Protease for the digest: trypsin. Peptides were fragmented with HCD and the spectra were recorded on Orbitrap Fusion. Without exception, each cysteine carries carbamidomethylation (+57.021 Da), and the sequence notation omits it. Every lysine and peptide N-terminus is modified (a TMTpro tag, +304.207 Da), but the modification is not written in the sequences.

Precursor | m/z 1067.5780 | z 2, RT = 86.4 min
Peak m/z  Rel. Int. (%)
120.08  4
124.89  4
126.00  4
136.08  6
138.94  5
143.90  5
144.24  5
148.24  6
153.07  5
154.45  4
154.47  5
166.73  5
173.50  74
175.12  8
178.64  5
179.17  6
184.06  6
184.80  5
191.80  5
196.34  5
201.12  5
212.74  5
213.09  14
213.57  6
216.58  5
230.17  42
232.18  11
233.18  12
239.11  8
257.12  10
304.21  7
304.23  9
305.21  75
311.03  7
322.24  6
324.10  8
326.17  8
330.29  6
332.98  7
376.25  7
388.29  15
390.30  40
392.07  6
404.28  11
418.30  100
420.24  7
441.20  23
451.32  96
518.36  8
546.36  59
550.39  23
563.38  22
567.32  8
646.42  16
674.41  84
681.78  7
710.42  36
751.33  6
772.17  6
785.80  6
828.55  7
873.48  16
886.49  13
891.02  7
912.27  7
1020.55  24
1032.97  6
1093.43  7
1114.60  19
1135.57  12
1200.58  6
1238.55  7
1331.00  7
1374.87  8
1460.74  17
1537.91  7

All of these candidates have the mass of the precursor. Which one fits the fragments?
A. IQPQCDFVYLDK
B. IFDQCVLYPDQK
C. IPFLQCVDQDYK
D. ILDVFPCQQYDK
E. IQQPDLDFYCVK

Candidate E.

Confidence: confident, 99%
Fragment matches: 120.08 F immonium; 136.08 Y immonium; 213.09 int PD; 257.12 int QQ; 305.21 tag ion; 324.10 int YC; 326.17 int PDL; 390.30 a1; 418.30 b1; 441.20 int PDLD; 451.32 y1; 518.36 a2; 546.36 b2; 550.39 y2; 646.42 a3; 674.41 b3; 710.42 y3; 751.33 int PDLDFY; 873.48 y4; 886.49 b5; 1020.55 y5; 1114.60 b7; 1135.57 y6; 1460.74 y9